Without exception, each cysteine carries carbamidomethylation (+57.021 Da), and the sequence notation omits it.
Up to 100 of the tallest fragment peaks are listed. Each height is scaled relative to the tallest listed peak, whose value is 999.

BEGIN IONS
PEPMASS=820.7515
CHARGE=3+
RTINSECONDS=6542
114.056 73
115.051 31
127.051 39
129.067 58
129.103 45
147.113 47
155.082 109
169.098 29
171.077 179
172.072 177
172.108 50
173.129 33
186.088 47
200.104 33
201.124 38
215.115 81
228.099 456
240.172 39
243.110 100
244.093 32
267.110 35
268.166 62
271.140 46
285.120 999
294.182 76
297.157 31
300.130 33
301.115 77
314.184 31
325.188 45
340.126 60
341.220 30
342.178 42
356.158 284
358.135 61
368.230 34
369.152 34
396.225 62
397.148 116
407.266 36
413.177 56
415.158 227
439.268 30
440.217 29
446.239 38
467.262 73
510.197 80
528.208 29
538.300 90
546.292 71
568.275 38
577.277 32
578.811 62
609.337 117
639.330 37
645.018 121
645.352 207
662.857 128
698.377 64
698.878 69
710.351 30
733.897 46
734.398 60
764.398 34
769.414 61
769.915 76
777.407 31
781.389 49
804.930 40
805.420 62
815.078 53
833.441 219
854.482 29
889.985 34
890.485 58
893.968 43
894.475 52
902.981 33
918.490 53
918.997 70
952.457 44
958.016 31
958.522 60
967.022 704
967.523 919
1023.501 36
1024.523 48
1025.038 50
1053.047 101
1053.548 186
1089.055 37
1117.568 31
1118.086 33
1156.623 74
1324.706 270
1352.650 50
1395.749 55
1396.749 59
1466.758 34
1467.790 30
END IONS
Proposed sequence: [Acetyl]-AGGGAGDPGLGAAAAPAPETREHLFK - 0.99
Modified residues: acetylation on the N-terminus
Formula: C107H166N32O35
Order not fixed by the main ion series: P16-A17, P18-H23
Interpreted peaks: 114.056 = b1, 115.051 = int. GG, 129.067 = int. GA, 129.103 = y1-H2O, 147.113 = y1, 155.082 = int. PG, 169.098 = int. AP, 171.077 = b2, 172.072 = int. GGG, 186.088 = int. GGA, 200.104 = a3, 228.099 = b3, 243.110 = int. GGGA, 244.093 = int. AGD, 267.110 = b4-H2O, 268.166 = int. PGL, 271.140 = int. GAAA, 285.120 = b4, 294.182 = y2, 301.115 = int. GAGD, 325.188 = int. PGLG, 356.158 = b5, 396.225 = int. PGLGA, 407.266 = y3, 413.177 = b6, 467.262 = int. PGLGAA, 510.197 = b7-H2O, 528.208 = b7, 578.811 = y9(2+), 662.857 = y11(2+), 698.377 = y12(2+), 698.878 = y12(2+) 13C, 733.897 = y13(2+), 734.398 = y13(2+) 13C, 769.414 = y14(2+), 769.915 = y14(2+) 13C, 804.930 = y15(2+), 815.078 = precursor-NH3(3+), 833.441 = y16(2+), 889.985 = y17(2+), 890.485 = y17(2+) 13C, 918.490 = y18(2+), 918.997 = y18(2+) 13C, 958.016 = y19-H2O(2+), 958.522 = y19-H2O(2+) 13C, 967.022 = y19(2+), 967.523 = y19(2+) 13C, 1053.047 = y21(2+), 1053.548 = y21(2+) 13C, 1156.623 = y9, 1324.706 = y11, 1395.749 = y12, 1396.749 = y12 13C

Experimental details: organism=Homo sapiens. Recorded for this sample: method: Q Exactive, LC-MS/MS. Enzymatic digestion was performed using trypsin. Fragment ions were generated by HCD.